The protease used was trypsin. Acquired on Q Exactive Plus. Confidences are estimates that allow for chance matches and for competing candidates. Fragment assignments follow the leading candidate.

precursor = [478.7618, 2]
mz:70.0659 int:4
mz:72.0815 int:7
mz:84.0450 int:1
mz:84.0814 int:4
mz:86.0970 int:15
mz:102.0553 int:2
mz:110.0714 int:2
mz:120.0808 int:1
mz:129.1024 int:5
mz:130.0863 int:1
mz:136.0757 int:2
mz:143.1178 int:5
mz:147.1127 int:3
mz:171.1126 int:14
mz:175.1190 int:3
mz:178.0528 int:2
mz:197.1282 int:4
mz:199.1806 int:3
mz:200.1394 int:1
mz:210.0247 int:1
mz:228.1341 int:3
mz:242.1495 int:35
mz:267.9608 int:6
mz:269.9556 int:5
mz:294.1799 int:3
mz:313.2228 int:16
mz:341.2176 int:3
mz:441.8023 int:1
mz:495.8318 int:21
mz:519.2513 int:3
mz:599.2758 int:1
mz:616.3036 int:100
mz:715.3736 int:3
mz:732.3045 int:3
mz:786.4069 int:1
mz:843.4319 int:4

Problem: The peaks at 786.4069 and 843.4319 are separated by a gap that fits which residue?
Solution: They sit 57.0250 apart, and that matches glycine (G) (residue mass 57.0215).

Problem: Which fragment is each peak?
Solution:
* 70.0659 = immonium P
* 72.0815 = immonium V
* 84.0450 = immonium E-H2O
* 86.0970 = immonium L/I
* 102.0553 = immonium E
* 143.1178 = a2
* 171.1126 = b2
* 175.1190 = y1
* 197.1282 = internal VP
* 228.1341 = internal GAV
* 242.1495 = b3
* 313.2228 = a4
* 341.2176 = b4
* 519.2513 = y5
* 599.2758 = y6-NH3
* 616.3036 = y6
* 715.3736 = y7
* 786.4069 = y8
* 843.4319 = y9

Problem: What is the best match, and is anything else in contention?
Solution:
#1 LGAVPGGTER (secure, 99%)

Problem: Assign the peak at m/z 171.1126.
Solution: m/z 171.1126 corresponds to b2, i.e. the first 2 residues (LG), charge 1+.

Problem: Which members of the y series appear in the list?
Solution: y1, y5, y6, y7, y8 and y9.

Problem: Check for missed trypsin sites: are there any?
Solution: No, none.

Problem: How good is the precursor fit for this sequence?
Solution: Calculated m/z 478.7616 implies an error of +0.4 ppm.